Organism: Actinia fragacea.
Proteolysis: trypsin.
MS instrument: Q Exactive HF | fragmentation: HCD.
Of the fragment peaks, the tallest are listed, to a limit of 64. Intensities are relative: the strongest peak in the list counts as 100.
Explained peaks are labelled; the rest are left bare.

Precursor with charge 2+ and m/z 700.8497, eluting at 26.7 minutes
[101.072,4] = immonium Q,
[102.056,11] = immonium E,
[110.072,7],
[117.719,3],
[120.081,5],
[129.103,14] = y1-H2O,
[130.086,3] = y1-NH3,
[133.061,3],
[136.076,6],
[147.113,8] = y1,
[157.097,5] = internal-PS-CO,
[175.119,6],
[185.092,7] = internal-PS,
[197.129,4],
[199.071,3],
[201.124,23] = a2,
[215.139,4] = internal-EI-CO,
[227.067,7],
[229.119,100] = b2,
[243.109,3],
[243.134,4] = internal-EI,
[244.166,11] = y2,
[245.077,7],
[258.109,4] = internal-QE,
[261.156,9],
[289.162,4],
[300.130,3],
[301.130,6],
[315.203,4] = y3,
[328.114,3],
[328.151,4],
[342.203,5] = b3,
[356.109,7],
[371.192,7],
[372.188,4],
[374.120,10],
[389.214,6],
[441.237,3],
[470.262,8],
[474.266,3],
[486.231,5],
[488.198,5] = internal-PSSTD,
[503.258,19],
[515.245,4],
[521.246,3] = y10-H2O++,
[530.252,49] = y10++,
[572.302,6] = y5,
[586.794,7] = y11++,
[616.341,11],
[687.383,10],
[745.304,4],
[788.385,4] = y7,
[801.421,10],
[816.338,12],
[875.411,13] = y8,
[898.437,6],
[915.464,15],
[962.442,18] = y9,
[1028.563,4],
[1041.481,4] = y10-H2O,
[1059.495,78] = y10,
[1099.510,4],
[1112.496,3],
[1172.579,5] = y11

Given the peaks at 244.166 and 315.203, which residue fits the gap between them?
Gap 71.037: alanine (A), residue mass 71.037.

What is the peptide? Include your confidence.
1. VEIPSSTDQEAPK: 0.99

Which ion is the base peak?
The peak at m/z 229.119 is b2: the first 2 residues (VE), charge 1+.

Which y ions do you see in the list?
y1, y2, y3, y5, y7, y8, y9, y10 and y11.